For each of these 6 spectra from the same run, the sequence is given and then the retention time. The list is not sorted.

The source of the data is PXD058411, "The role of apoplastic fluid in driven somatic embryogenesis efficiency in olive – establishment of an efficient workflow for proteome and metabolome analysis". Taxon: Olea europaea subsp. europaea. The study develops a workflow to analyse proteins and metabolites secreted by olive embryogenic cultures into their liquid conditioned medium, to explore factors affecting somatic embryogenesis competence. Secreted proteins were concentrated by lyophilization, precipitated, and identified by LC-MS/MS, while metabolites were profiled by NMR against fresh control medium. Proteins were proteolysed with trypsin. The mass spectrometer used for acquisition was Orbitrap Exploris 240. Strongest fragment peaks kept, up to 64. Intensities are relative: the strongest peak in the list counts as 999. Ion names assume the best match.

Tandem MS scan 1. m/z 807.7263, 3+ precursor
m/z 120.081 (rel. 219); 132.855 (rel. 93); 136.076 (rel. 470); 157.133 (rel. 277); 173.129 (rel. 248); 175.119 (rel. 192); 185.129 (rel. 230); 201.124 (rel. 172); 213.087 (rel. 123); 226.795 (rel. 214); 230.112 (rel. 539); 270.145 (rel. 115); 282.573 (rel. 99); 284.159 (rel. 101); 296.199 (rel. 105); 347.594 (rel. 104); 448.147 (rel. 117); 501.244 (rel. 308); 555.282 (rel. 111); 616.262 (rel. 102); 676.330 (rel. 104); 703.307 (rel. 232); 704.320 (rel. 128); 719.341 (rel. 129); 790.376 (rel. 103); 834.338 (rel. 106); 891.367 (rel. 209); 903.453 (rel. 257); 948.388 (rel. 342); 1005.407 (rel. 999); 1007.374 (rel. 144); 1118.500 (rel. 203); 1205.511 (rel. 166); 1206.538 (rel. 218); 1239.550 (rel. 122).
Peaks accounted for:
* 136.076 = imm. Y
* 157.133 = a2
* 173.129 = int LS-CO
* 175.119 = y1
* 185.129 = b2
* 201.124 = int LS
* 501.244 = y3
* 616.262 = y4
* 676.330 = b6
* 703.307 = y5
* 790.376 = b7
* 834.338 = y6
* 891.367 = y7
* 903.453 = b8
* 948.388 = y8
* 1005.407 = y9
* 1118.500 = y10
* 1205.511 = y11
Candidate: AIYDNVNILSLSLGGGMSDYYR
Est. probability: 0.99
Recorded at 63.5 min

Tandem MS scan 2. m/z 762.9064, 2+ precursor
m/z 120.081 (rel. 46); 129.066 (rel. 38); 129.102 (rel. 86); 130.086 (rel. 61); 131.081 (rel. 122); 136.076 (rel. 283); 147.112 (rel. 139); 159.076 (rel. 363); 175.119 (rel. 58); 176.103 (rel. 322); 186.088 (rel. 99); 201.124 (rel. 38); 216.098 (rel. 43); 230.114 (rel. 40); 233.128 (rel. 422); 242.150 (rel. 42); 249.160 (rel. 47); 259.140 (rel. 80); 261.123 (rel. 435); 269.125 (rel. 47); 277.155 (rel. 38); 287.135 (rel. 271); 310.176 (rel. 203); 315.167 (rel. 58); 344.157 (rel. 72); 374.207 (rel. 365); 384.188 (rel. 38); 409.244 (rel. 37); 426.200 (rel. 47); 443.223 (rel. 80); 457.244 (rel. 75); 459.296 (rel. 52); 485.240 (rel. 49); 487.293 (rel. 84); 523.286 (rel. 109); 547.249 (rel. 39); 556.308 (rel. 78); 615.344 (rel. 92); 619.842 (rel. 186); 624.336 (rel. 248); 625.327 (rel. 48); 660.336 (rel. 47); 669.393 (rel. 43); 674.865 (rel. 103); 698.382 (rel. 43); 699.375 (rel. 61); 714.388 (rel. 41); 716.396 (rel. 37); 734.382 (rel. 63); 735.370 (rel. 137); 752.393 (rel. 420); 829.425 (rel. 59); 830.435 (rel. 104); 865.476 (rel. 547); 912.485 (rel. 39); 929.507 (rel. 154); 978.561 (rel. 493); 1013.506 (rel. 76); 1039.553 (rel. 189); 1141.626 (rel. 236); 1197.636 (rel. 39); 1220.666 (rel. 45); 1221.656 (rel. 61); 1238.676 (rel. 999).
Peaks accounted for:
* 129.102 = y1-H2O
* 130.086 = y1-NH3
* 131.081 = a2
* 136.076 = imm. Y
* 147.112 = y1
* 159.076 = b2
* 186.088 = int GQ
* 216.098 = int TN
* 230.114 = int QT
* 233.128 = int PY-CO
* 242.150 = int IQ
* 249.160 = int YL-CO
* 259.140 = a3
* 261.123 = int PY
* 269.125 = b3-H2O
* 277.155 = int YL
* 287.135 = b3
* 310.176 = y2
* 315.167 = int TNV
* 344.157 = int QTN
* 374.207 = int PYL
* 384.188 = b4
* 409.244 = y3
* 443.223 = int QTNV
* 487.293 = int PYLI
* 523.286 = y4
* 547.249 = b5
* 619.842 = y10^2
* 624.336 = y5
* 660.336 = b6
* 674.865 = y11-H2O^2
* 716.396 = int PYLIQT
* 734.382 = y6-H2O
* 735.370 = y6-NH3
* 752.393 = y6
* 865.476 = y7
* 978.561 = y8
* 1141.626 = y9
* 1220.666 = y10-H2O
* 1221.656 = y10-NH3
* 1238.676 = y10
Candidate: TGQPYLIQTNVYK
Est. probability: 0.99
Recorded at 33.7 min

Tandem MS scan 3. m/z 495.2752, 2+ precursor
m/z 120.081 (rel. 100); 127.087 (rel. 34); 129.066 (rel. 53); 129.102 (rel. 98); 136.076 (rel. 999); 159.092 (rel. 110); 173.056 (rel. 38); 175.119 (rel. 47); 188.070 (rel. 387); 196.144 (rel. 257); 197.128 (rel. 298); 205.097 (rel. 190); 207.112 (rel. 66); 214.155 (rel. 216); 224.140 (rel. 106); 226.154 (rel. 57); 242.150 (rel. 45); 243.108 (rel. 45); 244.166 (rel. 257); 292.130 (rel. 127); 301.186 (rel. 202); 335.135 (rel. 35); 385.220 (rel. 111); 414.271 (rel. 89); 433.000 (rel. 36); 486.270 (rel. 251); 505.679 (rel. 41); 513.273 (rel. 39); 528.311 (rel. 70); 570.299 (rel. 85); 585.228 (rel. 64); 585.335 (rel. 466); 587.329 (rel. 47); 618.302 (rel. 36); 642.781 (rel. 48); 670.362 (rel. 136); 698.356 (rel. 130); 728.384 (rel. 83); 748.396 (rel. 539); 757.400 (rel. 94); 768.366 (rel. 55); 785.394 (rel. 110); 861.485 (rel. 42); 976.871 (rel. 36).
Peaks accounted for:
* 129.102 = y1-H2O
* 136.076 = imm. Y
* 214.155 = a2
* 224.140 = b2-H2O
* 226.154 = y2-H2O
* 242.150 = b2
* 244.166 = y2
* 301.186 = y3
* 335.135 = int YGN
* 414.271 = y4
* 486.270 = p-H2O^2
* 528.311 = y5
* 585.335 = y6
* 748.396 = y7
* 861.485 = y8
Candidate: QLYGNLGPK
Est. probability: 0.99
Recorded at 26.4 min

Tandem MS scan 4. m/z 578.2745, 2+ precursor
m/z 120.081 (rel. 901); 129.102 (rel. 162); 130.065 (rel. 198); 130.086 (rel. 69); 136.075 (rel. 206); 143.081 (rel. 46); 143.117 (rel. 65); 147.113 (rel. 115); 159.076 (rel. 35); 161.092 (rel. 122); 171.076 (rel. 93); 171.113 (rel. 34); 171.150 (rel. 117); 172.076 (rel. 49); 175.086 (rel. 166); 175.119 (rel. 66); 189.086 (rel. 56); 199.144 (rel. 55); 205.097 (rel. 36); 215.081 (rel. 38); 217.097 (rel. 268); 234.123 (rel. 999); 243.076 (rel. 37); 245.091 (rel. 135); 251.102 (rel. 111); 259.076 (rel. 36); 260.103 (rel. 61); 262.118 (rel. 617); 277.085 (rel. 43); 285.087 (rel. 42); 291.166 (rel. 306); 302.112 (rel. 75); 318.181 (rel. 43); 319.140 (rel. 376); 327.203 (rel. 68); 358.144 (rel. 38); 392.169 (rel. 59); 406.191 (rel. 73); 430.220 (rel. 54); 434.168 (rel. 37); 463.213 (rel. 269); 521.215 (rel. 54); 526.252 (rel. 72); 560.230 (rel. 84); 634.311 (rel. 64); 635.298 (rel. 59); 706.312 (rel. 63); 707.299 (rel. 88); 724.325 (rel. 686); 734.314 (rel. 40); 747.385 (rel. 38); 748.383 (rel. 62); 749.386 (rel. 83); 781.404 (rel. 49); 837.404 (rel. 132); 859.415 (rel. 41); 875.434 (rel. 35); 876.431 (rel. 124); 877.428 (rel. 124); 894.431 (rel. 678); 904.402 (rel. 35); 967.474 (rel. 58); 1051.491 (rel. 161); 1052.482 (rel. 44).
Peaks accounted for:
* 120.081 = imm. F
* 129.102 = y1-H2O
* 130.086 = y1-NH3
* 143.117 = int GI-CO
* 147.113 = y1
* 171.113 = int GI
* 205.097 = int FG
* 234.123 = a2
* 245.091 = b2-NH3
* 262.118 = b2
* 291.166 = y3
* 302.112 = b3-NH3
* 318.181 = int FGI
* 319.140 = b3
* 406.191 = y4
* 434.168 = int FNGD
* 463.213 = y5
* 560.230 = y6-NH3
* 706.312 = y7-H2O
* 707.299 = y7-NH3
* 724.325 = y7
* 837.404 = y8
* 894.431 = y9
Candidate: NFGIFNGDGSK
Est. probability: 0.99
Recorded at 33.2 min

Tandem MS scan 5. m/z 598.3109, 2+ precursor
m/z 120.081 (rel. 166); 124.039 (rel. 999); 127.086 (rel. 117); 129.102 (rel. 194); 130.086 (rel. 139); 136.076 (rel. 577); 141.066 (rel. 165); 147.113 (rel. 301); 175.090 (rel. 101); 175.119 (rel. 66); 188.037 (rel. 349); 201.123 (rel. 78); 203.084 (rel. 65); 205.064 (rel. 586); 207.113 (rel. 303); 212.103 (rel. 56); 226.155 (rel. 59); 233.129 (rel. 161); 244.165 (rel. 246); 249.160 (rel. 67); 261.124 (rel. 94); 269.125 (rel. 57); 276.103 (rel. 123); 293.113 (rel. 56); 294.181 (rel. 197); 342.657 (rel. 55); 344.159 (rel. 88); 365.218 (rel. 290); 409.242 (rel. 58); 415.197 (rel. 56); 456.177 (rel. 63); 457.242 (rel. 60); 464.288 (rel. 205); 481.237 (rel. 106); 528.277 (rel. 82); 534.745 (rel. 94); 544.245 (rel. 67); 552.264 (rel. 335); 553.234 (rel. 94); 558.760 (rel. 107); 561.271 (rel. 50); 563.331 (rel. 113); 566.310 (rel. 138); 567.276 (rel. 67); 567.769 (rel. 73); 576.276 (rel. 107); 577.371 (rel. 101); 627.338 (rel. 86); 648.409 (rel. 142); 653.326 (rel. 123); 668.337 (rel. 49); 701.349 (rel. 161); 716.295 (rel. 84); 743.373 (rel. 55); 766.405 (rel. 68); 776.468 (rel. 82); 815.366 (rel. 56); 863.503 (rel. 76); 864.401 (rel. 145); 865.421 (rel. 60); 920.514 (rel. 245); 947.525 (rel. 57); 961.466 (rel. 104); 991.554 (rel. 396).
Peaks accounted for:
* 120.081 = imm. F
* 129.102 = y1-H2O
* 130.086 = y1-NH3
* 141.066 = b2-CH4SO
* 147.113 = y1
* 205.064 = b2
* 212.103 = b3-CH4SO
* 269.125 = b4-CH4SO
* 276.103 = b3
* 294.181 = y2
* 344.159 = int AGSQ
* 365.218 = y3
* 464.288 = y4
* 566.310 = p-CH4SO^2
* 577.371 = y5
* 648.409 = y6
* 668.337 = b8-CH4SO
* 776.468 = y7
* 863.503 = y8
* 920.514 = y9
* 991.554 = y10
Candidate: GM[Oxidation]AGSQALVAFK
Est. probability: 0.99
Recorded at 32.0 min

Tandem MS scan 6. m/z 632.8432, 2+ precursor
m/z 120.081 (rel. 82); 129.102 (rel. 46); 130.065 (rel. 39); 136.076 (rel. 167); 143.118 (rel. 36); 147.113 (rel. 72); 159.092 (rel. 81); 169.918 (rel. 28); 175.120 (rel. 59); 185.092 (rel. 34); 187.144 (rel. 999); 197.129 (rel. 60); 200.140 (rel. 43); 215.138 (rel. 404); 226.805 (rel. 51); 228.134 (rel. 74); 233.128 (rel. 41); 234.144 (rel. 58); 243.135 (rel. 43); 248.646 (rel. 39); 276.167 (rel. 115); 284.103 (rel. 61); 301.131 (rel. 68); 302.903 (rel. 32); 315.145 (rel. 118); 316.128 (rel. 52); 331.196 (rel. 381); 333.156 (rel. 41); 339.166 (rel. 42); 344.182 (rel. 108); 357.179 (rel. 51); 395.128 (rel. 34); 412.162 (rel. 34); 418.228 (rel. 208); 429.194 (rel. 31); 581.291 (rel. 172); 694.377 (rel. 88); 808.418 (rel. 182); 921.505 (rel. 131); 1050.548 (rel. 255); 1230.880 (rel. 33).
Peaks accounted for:
* 129.102 = y1-H2O
* 136.076 = imm. Y
* 147.113 = y1
* 185.092 = int SP
* 187.144 = a2
* 197.129 = b2-H2O
* 200.140 = int LN-CO
* 215.138 = b2
* 228.134 = int LN
* 234.144 = y2
* 243.135 = int LE
* 331.196 = y3
* 339.166 = int ELN-H2O
* 344.182 = b3
* 357.179 = int ELN
* 418.228 = y4
* 581.291 = y5
* 694.377 = y6
* 808.418 = y7
* 921.505 = y8
* 1050.548 = y9
Candidate: TLELNIYSPSK
Est. probability: 0.99
Recorded at 35.9 min